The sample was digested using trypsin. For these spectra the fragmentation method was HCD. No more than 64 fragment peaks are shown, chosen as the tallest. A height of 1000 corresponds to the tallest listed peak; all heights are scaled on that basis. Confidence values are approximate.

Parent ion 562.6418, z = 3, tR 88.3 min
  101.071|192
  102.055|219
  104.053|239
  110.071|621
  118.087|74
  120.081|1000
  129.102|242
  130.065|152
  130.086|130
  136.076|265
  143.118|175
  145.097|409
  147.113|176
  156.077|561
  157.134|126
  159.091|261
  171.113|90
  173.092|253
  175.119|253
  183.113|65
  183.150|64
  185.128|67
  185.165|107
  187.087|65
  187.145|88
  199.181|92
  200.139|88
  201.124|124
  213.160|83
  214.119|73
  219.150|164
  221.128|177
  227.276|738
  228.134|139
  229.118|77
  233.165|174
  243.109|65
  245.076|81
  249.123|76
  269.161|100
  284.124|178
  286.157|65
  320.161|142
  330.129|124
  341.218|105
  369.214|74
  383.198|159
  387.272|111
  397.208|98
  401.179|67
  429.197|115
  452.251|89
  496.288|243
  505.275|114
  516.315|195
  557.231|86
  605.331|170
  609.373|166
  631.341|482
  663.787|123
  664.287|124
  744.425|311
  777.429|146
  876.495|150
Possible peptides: {"TAFITAMVNQLLNIH": "tentative", "TAFITAMVNQLLNLH": "tentative"}
These differ only by I and L, which have the same mass.
Annotation, assuming the first:
  101.071|192 <Imm-Q>
  102.055|219 <none>
  104.053|239 <Imm-M>
  110.071|621 <Imm-H>
  118.087|74 <none>
  120.081|1000 <Imm-F>
  129.102|242 <none>
  130.065|152 <none>
  130.086|130 <none>
  136.076|265 <none>
  143.118|175 <none>
  145.097|409 <a2>
  147.113|176 <none>
  156.077|561 <y1>
  157.134|126 <none>
  159.091|261 <none>
  171.113|90 <none>
  173.092|253 <b2>
  175.119|253 <none>
  183.113|65 <none>
  183.150|64 <none>
  185.128|67 <none>
  185.165|107 <none>
  187.087|65 <none>
  187.145|88 <none>
  199.181|92 <none>
  200.139|88 <none>
  201.124|124 <none>
  213.160|83 <none>
  214.119|73 <none>
  219.150|164 <none>
  221.128|177 <none>
  227.276|738 <none>
  228.134|139 <none>
  229.118|77 <none>
  233.165|174 <none>
  243.109|65 <none>
  245.076|81 <none>
  249.123|76 <none>
  269.161|100 <y2>
  284.124|178 <none>
  286.157|65 <none>
  320.161|142 <b3>
  330.129|124 <none>
  341.218|105 <int(LLN)>
  369.214|74 <none>
  383.198|159 <none>
  387.272|111 <none>
  397.208|98 <none>
  401.179|67 <none>
  429.197|115 <none>
  452.251|89 <none>
  496.288|243 <y4>
  505.275|114 <y13^3>
  516.315|195 <none>
  557.231|86 <none>
  605.331|170 <b6>
  609.373|166 <y5>
  631.341|482 <none>
  663.787|123 <none>
  664.287|124 <none>
  744.425|311 <none>
  777.429|146 <none>
  876.495|150 <none>